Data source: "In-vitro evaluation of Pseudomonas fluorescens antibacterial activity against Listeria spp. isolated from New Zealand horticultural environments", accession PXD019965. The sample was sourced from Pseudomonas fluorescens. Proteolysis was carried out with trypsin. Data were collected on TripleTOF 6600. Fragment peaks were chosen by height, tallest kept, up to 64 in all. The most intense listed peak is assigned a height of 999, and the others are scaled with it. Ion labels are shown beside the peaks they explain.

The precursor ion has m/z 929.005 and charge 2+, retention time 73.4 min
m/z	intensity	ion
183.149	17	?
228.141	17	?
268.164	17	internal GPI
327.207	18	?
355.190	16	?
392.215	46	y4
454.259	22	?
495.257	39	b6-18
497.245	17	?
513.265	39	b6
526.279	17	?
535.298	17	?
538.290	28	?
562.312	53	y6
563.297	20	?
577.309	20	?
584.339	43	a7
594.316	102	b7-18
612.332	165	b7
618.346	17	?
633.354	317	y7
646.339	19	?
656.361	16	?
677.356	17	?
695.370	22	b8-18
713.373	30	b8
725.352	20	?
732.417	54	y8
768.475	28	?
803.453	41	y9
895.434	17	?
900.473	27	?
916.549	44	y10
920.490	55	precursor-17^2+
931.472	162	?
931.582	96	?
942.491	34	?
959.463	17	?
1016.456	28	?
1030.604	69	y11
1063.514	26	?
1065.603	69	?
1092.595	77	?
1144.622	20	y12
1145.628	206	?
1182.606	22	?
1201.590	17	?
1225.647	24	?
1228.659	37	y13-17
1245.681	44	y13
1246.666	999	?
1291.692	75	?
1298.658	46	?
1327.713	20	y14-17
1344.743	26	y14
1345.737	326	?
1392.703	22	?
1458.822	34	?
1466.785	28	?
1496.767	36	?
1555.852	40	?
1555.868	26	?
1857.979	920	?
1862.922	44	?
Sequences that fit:
#1 GTSGPIVTNNLAVAGLSTGK 99%
Mods: none
Matched intensity: 26%
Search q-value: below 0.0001
Protein match: Outer membrane protein assembly factor BamB (bamB, A0A5E6SQL4)
Organism: Pseudomonas fluorescens
Neutral mass: 1855.995 Da